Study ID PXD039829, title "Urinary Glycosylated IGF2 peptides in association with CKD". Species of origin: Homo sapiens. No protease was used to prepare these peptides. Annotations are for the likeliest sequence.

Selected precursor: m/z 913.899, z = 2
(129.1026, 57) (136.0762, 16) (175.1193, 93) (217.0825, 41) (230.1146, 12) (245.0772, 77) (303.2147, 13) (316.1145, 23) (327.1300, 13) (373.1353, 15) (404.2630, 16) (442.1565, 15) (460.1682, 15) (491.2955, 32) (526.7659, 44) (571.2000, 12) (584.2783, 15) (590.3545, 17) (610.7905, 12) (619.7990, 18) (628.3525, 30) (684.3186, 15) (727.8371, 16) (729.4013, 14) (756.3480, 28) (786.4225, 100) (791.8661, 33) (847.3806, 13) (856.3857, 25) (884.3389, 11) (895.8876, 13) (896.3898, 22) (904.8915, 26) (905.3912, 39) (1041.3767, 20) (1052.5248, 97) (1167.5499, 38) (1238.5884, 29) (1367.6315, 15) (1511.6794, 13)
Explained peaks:
- y1 +R, 175.1193
- y2 +K, 303.2147
- y3 +T, 404.2630
- y4 +S, 491.2955
- y5 +H, 628.3525
- y6 +T, 729.4013
- y7 +G, 786.4225
- y9 +HE, 1052.5248
- y9(2+), 526.7659
- y10 +D, 1167.5499
- y10(2+), 584.2783
- y11 +A, 1238.5884
- y11(2+), 619.7990
- y12 +E, 1367.6315
- y12(2+), 684.3186
- y13(2+) +S, 727.8371
- y14 +G, 1511.6794
- y14(2+), 756.3480
- y15(2+) +A, 791.8661
- y16(2+) +E, 856.3857
- b2 +DE, 245.0772
- b3 +A, 316.1145
- b4 +G, 373.1353
- b5 +S, 460.1682
- b10, 1041.3767
- y11-18(2+), 610.7905
- y16-18(2+), 847.3806
- b5-18, 442.1565
- b6-18, 571.2000
- a2, 217.0825
- precursor-18(2+), 904.8915
- precursor-17(2+), 905.3912
Proposed peptide: DEAGSEADHEGTHSTKR
Est. probability: 99%
Calculated mass: 1825.7827 Da
Matched intensity: 86%
Bonds covered: 15 of 16
Protein match: Fibrinogen alpha chain (FGA, P02671)
Residues: 605-621
Taxon: Homo sapiens